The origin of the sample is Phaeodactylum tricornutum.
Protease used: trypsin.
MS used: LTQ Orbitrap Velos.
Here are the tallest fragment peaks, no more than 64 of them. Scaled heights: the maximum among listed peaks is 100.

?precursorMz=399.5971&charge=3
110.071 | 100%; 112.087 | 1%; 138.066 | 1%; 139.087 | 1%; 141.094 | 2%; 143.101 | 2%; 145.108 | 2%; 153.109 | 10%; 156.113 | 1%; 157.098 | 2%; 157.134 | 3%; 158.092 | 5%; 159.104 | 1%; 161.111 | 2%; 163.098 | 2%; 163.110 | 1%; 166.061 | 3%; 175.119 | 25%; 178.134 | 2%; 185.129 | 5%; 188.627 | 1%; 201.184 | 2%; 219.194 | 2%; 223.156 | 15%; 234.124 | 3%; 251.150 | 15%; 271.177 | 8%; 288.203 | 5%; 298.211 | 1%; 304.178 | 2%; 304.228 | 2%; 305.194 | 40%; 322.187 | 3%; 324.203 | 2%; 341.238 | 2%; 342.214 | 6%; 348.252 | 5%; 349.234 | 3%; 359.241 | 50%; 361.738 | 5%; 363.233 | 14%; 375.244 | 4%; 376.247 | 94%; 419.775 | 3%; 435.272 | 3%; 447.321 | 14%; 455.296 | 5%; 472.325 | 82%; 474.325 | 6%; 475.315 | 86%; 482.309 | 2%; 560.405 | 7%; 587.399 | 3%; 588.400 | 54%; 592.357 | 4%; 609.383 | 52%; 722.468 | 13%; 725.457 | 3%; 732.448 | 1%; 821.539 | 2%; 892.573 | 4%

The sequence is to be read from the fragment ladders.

The precursor is at m/z 399.5971, its charge is 3+, and its neutral mass is 1195.769 Da.

Take water plus a proton (19.018) as the start and read the y series from the C-terminus:
y1 175.119: +156.101 = R
y2 288.203: +113.084 = L/I
y3 359.241: +71.038 = A
y4 472.325: +113.084 = L/I
y5 609.383: +137.058 = H
y6 722.468: +113.085 = L/I
y7 821.539: +99.071 = V
From the last y ion to the whole peptide (MH+): 375.24 = A with the terminal +304.21

From the N-terminus, the b series, with one proton (1.007) as its origin:
b1 376.247: +375.240 = A with the terminal +304.21
b2 475.315: +99.068 = V
b3 588.400: +113.085 = L/I
b4 725.457: +137.057 = H

It matches [iTRAQ8plex]-AVLHIALR, which is 1195.771 Da by calculation. The steps do not tell L from I, so the letters chosen there are not shown by the ladders.

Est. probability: 0.99
Fragment assignments:
- y1 +R, 175.119
- y2 +L, 288.203
- y3 +A, 359.241
- y4 +I, 472.325
- y5 +H, 609.383
- y5^2+, 305.194
- y6 +L, 722.468
- y6^2+, 361.738
- y7 +V, 821.539
- b1 +[iTRAQ8plex]-A, 376.247
- b2 +V, 475.315
- b3 +L, 588.400
- b4 +H, 725.457
- b4^2+, 363.233
- b5^2+ +I, 419.775
- b6^2+ +A, 455.296
- y1-NH3, 158.092
- y2-NH3, 271.177
- y3-NH3, 342.214
- y5-NH3, 592.357
- a1, 348.252
- a2, 447.321
- a3, 560.405
- internal IA-CO, 157.134
- internal IA, 185.129
- internal LH-CO, 223.156
- internal LH, 251.150
- internal IAL, 298.211
- internal HIA, 322.187
- internal LHIA, 435.272
- H immonium, 110.071
- R-NH3 immonium, 112.087